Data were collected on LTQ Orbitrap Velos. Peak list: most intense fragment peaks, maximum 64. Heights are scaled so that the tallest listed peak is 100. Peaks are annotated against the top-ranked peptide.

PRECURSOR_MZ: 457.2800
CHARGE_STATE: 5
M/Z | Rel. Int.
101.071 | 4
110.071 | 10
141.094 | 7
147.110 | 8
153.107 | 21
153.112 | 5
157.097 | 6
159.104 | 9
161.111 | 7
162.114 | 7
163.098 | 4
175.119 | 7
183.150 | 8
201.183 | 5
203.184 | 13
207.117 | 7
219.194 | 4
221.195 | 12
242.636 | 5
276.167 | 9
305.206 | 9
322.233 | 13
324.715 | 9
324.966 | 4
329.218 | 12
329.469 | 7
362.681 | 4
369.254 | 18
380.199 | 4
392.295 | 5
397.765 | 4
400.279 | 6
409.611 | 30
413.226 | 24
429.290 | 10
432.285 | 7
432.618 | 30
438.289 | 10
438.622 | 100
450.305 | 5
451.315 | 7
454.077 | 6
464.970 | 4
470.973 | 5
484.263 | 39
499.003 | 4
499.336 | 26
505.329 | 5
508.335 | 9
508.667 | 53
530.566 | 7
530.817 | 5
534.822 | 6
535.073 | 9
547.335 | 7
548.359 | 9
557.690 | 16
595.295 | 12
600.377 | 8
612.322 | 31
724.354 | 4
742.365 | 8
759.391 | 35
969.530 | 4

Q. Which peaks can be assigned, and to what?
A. y1 (175.119) | y2 (276.167) | y3 (413.226) | y3²⁺ (207.117) | y4 (484.263) | y4²⁺ (242.636) | y5 (612.322) | y6 (759.391) | y6²⁺ (380.199) | y8 (969.530) | b5³⁺ (470.973) | b6³⁺ (508.667) | b7³⁺ (557.690) | b8³⁺ (600.377) | y5-NH3 (595.295) | y6-NH3 (742.365) | imm Q (101.071) | imm H (110.071)

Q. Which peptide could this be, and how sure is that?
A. {"(itraq8)-K(itraq8)GK(itraq8)SPIFQAHTR": 0.99}

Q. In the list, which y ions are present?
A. y1, y2, y3, y4, y5, y6 and y8.